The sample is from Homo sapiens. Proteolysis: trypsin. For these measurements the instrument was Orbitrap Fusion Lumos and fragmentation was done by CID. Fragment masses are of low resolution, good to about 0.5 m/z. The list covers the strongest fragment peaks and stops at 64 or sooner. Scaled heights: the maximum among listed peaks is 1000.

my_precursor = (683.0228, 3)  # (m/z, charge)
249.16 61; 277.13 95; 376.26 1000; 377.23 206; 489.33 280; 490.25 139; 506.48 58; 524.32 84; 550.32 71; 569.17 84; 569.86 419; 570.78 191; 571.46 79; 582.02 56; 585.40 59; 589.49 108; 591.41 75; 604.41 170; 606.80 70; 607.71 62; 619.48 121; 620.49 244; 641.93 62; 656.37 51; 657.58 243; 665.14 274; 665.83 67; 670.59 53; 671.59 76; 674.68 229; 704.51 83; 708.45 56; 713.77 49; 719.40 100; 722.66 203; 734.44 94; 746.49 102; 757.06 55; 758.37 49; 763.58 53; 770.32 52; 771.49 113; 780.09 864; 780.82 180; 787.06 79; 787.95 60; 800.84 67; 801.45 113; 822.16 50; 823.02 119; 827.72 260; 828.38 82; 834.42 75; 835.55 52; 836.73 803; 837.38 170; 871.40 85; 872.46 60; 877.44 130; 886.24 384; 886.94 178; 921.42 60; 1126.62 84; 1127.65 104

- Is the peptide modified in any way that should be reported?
  Yes - a TMT 6/10/11-plex tag on K16.

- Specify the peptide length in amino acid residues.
  It contains 16 residues.

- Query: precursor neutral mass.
  2046.047 Da; that is (m/z − 1.00728) times 3.

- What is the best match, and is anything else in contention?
  IYVASVHQDLSDDDIK(+229.16) (confidence 99%)

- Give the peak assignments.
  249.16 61 [a2]; 277.13 95 [b2]; 376.26 1000 [y1 or b3]; 377.23 206 [?]; 489.33 280 [y2]; 490.25 139 [?]; 506.48 58 [?]; 524.32 84 [?]; 550.32 71 [?]; 569.17 84 [?]; 569.86 419 [?]; 570.78 191 [?]; 571.46 79 [?]; 582.02 56 [?]; 585.40 59 [?]; 589.49 108 [?]; 591.41 75 [?]; 604.41 170 [y3]; 606.80 70 [?]; 607.71 62 [?]; 619.48 121 [?]; 620.49 244 [?]; 641.93 62 [?]; 656.37 51 [?]; 657.58 243 [?]; 665.14 274 [b12++]; 665.83 67 [?]; 670.59 53 [?]; 671.59 76 [?]; 674.68 229 [?]; 704.51 83 [?]; 708.45 56 [?]; 713.77 49 [?]; 719.40 100 [y4]; 722.66 203 [b13++]; 734.44 94 [?]; 746.49 102 [?]; 757.06 55 [?]; 758.37 49 [?]; 763.58 53 [?]; 770.32 52 [b7]; 771.49 113 [?]; 780.09 864 [b14++]; 780.82 180 [?]; 787.06 79 [?]; 787.95 60 [?]; 800.84 67 [y12++]; 801.45 113 [?]; 822.16 50 [?]; 823.02 119 [?]; 827.72 260 [?]; 828.38 82 [?]; 834.42 75 [y5]; 835.55 52 [y5 M+1]; 836.73 803 [y13++ or b15++]; 837.38 170 [?]; 871.40 85 [?]; 872.46 60 [?]; 877.44 130 [?]; 886.24 384 [y14++]; 886.94 178 [?]; 921.42 60 [y6]; 1126.62 84 [b10]; 1127.65 104 [?]

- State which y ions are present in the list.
  y2, y3, y4, y5, y6, y12 and y14.

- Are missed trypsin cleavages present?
  Zero missed sites.